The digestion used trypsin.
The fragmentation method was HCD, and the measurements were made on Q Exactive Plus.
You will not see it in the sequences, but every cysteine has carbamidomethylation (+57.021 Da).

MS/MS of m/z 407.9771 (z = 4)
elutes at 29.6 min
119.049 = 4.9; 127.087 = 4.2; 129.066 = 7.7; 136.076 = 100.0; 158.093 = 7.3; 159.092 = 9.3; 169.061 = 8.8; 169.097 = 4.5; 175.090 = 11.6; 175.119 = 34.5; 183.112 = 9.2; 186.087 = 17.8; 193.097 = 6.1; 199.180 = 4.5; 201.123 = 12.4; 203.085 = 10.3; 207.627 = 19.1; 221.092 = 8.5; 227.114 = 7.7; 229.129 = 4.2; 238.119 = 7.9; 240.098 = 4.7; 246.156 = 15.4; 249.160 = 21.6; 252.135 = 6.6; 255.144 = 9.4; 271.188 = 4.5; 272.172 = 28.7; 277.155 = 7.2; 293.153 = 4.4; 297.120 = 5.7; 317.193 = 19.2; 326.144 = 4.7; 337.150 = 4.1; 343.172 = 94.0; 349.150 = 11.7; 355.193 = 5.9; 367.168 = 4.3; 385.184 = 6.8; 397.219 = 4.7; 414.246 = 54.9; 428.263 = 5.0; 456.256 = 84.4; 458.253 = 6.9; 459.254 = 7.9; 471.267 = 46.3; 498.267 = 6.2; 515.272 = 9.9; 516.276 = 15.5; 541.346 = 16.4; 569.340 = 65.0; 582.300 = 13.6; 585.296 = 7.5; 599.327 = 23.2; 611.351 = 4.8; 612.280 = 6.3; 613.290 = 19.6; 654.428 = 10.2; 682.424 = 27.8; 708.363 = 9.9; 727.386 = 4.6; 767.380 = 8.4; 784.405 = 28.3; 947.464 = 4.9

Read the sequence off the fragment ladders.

For precursor m/z 407.9771 and charge 4+: neutral mass 1627.879 Da.

Start at 19.018 (water plus a proton) and follow the y series from the C-terminus:
y1 175.119: +156.101 = R
y2 246.156: +71.037 = A
y3 317.193: +71.037 = A
y4 414.246: +97.053 = P
y5 471.267: +57.021 = G
y6 599.327: +128.060 = Q
y7 727.386: +128.059 = Q
y8 784.405: +57.019 = G
y9 947.464: +163.059 = Y
Beyond the last y ion, up to the whole peptide (MH+): 681.42 = an unresolved gap

b ladder, read from the N-terminal end, beginning with a proton (1.007):
b? 343.172: +342.165 = a gap, perhaps R + W
b? 456.256: +113.084 = L/I
b? 569.340: +113.084 = L/I
b? 682.424: +113.084 = L/I

Combined: <gap 342.165>LLLYGQQGPAAR. These steps give only the mass of each gap. Each L may be isoleucine.

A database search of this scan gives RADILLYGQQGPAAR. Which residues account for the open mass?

RAD weighs 342.165, for the gap of 342.165.
Whole peptide: calculated 1627.879 Da, measured 1627.879.

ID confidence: secure, 99%
Matched peaks: 136.08 (immonium Y); 158.09 (y1-NH3); 169.10 (int. PA); 175.12 (y1); 186.09 (int. GQ); 193.10 (int. YG-CO); 207.63 (y4(2+)); 221.09 (int. YG); 229.13 (y2-NH3); 246.16 (y2); 249.16 (int. LY-CO); 277.16 (int. LY); 317.19 (y3); 326.14 (b3-NH3); 343.17 (b3); 349.15 (int. YGQ); 397.22 (y4-NH3); 414.25 (y4); 428.26 (a4); 456.26 (b4); 471.27 (y5); 541.35 (a5); 569.34 (b5); 582.30 (y6-NH3); 599.33 (y6); 654.43 (a6); 682.42 (b6); 727.39 (y7); 767.38 (y8-NH3); 784.41 (y8); 947.46 (y9)